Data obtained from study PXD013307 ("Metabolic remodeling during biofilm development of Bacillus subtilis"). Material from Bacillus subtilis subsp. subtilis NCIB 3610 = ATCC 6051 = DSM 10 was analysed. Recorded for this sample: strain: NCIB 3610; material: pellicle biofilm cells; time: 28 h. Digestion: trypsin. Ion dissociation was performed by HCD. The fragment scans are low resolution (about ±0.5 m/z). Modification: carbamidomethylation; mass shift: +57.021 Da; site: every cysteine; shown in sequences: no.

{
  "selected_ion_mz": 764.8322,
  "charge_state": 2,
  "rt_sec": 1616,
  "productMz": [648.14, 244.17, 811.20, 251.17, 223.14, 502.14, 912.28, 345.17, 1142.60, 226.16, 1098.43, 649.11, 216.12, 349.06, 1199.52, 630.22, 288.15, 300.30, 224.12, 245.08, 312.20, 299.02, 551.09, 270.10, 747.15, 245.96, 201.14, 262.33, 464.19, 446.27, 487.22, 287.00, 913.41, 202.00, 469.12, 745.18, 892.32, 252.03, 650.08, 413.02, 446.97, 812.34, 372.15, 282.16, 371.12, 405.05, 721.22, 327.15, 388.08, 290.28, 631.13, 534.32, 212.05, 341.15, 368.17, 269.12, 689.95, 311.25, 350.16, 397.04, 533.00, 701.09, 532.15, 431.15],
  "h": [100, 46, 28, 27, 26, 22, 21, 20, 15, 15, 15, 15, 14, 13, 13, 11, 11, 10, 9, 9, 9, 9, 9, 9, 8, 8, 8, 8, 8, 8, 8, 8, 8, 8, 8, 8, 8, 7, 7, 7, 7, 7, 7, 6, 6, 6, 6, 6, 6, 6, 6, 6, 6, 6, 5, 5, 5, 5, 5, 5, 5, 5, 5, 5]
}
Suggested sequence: GGSQTWTYPSDSDK
P(correct): 99%
Mods: none; Monoisotopic mass: 1527.6478 Da; Precursor mass error: +1.4 ppm; Intensity explained: 37%; Bonds covered: 9 of 13; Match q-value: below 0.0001; Source protein: tRNA nuclease WapA (wapA, Q07833); Position in protein: 1799-1812; Measured neutral mass: 1527.650 Da
Peak identities: 202.00 [b3], 349.06 [y3], 413.02 [b5-H2O], 431.15 [b5], 464.19 [y4], 551.09 [y5], 630.22 [y6-H2O], 648.14 [y6], 649.11 [y6 M+1], 701.09 [b7-NH3], 811.20 [y7], 812.34 [y7 M+1], 912.28 [y8], 913.41 [y8 M+1], 1098.43 [y9], 1199.52 [y10]